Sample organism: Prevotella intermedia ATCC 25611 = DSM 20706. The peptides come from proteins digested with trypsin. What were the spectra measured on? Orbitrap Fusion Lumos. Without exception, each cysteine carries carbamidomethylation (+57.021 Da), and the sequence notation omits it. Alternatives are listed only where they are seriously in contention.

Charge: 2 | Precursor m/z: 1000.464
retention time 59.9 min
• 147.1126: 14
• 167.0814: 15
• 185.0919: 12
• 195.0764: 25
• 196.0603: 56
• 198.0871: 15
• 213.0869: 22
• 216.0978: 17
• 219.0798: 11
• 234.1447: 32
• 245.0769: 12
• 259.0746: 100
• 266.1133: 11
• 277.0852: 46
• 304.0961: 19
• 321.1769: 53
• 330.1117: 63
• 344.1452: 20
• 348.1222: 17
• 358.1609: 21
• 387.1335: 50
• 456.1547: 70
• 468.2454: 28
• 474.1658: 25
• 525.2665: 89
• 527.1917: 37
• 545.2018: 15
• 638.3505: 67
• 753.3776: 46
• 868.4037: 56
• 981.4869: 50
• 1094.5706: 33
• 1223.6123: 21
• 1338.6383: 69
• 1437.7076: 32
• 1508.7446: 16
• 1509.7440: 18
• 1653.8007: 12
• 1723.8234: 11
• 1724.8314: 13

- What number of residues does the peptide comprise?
  19 residues.

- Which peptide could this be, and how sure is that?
  EM[Oxidation]AGSAVDELLDDLGFSSK - 99%

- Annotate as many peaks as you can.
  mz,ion
147.1126,y1+ +K
234.1447,y2+ +S
321.1769,y3+ +S
468.2454,y4+ +F
525.2665,y5+ +G
638.3505,y6+ +L
753.3776,y7+ +D
868.4037,y8+ +D
981.4869,y9+ +L
1094.5706,y10+ +L
1223.6123,y11+ +E
1338.6383,y12+ +D
1437.7076,y13+ +V
1508.7446,y14+ +A
1723.8234,y17+ +AGS
277.0852,b2+ +EM[Oxidation]
348.1222,b3+ +A
213.0869,b2-CH4SO+
259.0746,b2-H2O+
330.1117,b3-H2O+
387.1335,b4-H2O+
474.1658,b5-H2O+
545.2018,b6-H2O+
198.0871,internal-AGS-H2O
216.0978,internal-AGS
219.0798,internal-M[Oxidation]A
245.0769,internal-DE
344.1452,internal-VDE
358.1609,internal-DEL
1509.7440,y14+ iso1
1724.8314,y17+ iso1

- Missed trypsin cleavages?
  Zero missed sites.

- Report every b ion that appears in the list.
  b2 and b3.

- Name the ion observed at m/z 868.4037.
  The identity of the m/z 868.4037 peak is y8+: the last 8 residues (DDLGFSSK), charge 1+.